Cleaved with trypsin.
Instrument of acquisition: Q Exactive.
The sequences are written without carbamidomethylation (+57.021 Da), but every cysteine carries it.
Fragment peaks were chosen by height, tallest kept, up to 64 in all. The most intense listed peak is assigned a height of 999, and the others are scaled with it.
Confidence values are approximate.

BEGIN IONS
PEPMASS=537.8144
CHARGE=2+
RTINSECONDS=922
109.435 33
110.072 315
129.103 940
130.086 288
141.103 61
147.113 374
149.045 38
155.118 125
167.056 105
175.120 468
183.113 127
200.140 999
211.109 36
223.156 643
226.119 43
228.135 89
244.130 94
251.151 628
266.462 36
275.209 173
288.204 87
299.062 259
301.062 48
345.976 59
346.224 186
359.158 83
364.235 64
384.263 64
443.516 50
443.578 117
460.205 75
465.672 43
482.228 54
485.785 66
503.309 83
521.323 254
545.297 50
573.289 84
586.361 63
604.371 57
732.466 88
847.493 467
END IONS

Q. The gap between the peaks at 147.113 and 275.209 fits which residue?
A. The separation is 128.096, consistent with lysine (K) at residue mass 128.095.

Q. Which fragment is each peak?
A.
129.10  y1-H2O+
130.09  y1-NH3+
147.11  y1+
200.14  a2+
211.11  b2-NH3+
228.14  b2+
275.21  y2+
359.16  int. DKD
460.21  int. DKDT
586.36  y5-H2O+
604.37  y5+
732.47  y6+
847.49  y7+

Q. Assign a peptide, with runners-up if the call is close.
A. NIDKDTIKK, probability 99%

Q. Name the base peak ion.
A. m/z: 200.140 | Ion: a2+ | Description: the first 2 residues (NI), charge 1+, minus CO